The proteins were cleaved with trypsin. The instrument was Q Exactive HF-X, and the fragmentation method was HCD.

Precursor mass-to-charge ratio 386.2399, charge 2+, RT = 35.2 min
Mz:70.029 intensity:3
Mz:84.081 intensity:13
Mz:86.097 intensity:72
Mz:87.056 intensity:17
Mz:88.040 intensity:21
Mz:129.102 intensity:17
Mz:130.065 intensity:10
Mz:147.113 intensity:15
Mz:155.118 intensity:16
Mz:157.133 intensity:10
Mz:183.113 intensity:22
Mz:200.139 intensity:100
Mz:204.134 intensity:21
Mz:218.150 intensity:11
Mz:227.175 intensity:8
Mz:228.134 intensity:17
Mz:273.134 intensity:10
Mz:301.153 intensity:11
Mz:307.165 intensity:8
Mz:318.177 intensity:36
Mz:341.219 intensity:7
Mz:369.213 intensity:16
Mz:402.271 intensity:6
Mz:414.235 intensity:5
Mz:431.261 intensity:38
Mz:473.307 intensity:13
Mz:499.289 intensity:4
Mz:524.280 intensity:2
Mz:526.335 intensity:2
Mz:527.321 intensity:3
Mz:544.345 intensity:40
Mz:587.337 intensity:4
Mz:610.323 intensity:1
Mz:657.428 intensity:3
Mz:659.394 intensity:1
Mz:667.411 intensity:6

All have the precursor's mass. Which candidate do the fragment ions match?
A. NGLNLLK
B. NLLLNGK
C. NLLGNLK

(B)
Matched ions (b and y): 2 for A, 8 for B and 6 for C.

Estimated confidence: 99%
Marked peaks:
84.081 → imm(K-NH3)
86.097 → imm(L/I)
87.056 → a1
129.102 → y1-H2O
147.113 → y1
200.139 → a2
204.134 → y2
227.175 → int LL
228.134 → b2
301.153 → y3-NH3
318.177 → y3
341.219 → b3
414.235 → y4-NH3
431.261 → y4
527.321 → y5-NH3
544.345 → y5
657.428 → y6